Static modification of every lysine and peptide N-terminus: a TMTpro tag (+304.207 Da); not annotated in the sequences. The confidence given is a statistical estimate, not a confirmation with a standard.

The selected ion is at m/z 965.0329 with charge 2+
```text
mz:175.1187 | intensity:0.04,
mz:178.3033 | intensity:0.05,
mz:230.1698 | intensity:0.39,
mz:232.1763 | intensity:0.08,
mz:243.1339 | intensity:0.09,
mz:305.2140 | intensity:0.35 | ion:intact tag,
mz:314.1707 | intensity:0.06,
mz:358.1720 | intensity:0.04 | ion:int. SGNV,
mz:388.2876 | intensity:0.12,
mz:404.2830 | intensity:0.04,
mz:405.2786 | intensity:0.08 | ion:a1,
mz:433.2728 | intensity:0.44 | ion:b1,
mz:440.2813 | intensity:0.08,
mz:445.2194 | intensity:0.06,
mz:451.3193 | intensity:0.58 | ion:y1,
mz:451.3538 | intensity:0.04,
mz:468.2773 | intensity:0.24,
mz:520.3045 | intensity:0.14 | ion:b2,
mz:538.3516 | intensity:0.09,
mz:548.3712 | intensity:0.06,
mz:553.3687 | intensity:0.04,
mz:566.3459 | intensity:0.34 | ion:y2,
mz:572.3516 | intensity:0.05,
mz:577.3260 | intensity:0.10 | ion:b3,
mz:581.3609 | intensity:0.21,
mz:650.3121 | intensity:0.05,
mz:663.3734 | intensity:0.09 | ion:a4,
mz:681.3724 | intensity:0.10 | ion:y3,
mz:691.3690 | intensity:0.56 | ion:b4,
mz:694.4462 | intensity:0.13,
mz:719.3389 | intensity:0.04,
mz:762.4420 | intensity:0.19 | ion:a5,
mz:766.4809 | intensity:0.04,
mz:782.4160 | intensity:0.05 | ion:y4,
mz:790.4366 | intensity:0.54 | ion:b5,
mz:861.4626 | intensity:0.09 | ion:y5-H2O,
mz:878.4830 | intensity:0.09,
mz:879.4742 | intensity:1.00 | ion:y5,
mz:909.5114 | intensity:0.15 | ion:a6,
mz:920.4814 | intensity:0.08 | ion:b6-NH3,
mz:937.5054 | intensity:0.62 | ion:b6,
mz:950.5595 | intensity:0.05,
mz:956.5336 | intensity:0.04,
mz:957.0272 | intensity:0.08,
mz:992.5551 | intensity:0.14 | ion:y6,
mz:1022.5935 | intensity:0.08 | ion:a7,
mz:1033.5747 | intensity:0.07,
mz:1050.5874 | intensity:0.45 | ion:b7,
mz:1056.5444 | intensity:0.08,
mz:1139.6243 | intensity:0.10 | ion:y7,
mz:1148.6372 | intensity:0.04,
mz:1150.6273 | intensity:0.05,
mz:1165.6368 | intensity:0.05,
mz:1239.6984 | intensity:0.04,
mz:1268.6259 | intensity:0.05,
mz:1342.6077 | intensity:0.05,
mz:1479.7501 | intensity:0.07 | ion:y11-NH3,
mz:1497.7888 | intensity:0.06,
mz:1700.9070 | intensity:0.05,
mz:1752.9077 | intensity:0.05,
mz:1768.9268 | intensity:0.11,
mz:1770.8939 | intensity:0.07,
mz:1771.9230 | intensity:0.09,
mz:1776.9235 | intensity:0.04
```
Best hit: QSGNVFLPTDDK
Est. probability: 0.99
PTMs: only the fixed ones | Theoretical neutral mass: 1928.0500 Da | Precursor mass error: +0.6 ppm | Matched intensity: 67% | Protein's organism: Mus musculus | Observed mass: 1928.051 Da | Peptide ends: one end was not made by the enzyme

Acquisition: The biological material was derived from Mus musculus. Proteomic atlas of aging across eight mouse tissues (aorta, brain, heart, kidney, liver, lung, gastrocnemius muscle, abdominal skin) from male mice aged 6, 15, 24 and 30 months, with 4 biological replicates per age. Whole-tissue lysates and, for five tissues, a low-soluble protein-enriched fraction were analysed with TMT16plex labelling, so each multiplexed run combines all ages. Experimental condition: strain: C57BL/6J; genotype: wild type; mixed in run: ages 6, 15, 24 and 30 months. For digestion, trypsin was used. Instrument for these spectra: Orbitrap Fusion Lumos.